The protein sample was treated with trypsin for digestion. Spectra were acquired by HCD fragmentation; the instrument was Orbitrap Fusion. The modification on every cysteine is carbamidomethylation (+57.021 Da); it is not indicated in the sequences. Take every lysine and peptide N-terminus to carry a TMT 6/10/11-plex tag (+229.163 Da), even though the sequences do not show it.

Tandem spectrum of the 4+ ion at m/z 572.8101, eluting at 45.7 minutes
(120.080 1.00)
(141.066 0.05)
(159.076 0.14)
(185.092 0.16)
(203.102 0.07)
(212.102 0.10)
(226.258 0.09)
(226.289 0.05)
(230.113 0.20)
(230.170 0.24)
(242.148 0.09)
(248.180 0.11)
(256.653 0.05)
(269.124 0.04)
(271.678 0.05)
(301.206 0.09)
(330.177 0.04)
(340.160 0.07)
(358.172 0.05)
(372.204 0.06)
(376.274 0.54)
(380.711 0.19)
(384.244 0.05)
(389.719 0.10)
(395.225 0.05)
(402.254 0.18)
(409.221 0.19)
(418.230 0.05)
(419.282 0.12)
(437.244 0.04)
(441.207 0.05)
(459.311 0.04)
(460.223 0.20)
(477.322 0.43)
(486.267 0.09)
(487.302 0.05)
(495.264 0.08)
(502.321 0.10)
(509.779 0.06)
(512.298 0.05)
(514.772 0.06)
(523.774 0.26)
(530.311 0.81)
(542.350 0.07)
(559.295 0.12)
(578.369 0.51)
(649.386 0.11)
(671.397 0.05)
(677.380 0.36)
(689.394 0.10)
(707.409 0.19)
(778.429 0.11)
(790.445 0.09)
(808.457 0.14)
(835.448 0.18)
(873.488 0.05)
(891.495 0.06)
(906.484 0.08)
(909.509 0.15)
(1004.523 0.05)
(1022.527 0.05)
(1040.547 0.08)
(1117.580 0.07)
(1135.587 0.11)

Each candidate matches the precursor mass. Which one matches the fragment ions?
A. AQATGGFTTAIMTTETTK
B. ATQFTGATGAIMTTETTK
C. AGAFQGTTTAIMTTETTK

Answer: B, ATQFTGATGAIMTTETTK.

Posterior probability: 99%
Annotation: F immonium (120.080) | b3 (530.311) | y1 (376.274) | y3 (578.369) | y2 (477.322) | b4 (677.380) | intact tag (230.170) | int(TQ) (230.113) | y4 (707.409) | b2 (402.254) | b6 (835.448) | int(TT-H2O) (185.092) | y6 (909.509) | y5 (808.457) | int(TG) (159.076) | b10 (1135.587) | b5 (778.429) | a4 (649.386) | y4-H2O (689.394) | int(TQ-H2O) (212.102) | a3 (502.321) | b1 (301.206) | y5-H2O (790.445) | int(GAI) (242.148) | y7 (1040.547) | b7 (906.484) | int(TT) (203.102) | b10-H2O (1117.580) | y6-H2O (891.495) | y7-H2O (1022.527) | b3-H2O (512.298) | b2-H2O (384.244) | int(TG-H2O) (141.066) | y2-H2O (459.311)